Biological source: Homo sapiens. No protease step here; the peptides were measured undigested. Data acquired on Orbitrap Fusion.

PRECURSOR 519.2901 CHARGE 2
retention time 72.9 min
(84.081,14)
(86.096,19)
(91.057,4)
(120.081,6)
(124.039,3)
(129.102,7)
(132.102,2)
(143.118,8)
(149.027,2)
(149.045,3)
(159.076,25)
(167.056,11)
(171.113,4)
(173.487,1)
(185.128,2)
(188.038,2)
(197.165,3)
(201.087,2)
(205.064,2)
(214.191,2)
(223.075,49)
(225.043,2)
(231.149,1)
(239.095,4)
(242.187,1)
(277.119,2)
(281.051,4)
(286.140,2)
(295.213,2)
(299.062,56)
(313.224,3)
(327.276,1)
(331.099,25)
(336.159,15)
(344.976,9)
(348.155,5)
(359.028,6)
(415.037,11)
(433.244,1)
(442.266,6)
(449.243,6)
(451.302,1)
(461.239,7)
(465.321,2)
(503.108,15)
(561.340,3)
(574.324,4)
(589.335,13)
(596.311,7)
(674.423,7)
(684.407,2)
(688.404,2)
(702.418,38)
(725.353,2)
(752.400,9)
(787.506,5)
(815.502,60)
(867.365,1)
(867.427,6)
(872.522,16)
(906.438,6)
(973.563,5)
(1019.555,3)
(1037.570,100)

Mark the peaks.
immonium K-NH3 84.081; immonium L/I 86.096; immonium F 120.081; y2-CH4SO+ 159.076; y2-H2O+ 205.064; a2+ 214.191; y2+ 223.075; b2+ 242.187; b3-H2O+ 295.213; b3+ 313.224; y3+ 336.159; int(AEF) 348.155; b4+ 442.266; y4+ 449.243; int(LAEF) 461.239; a5+ 561.340; b5+ 589.335; y5+ 596.311; a6+ 674.423; b6-H2O+ 684.407; b6+ 702.418; y6+ 725.353; a7+ 787.506; b7+ 815.502; b8+ 872.522; precursor+ 1037.570

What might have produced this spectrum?
KLAEFIIGM(+15.99)
Estimated confidence: 99%
Close rivals: -

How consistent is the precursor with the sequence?
Theoretical m/z = 519.2886, thus error = +2.8 ppm.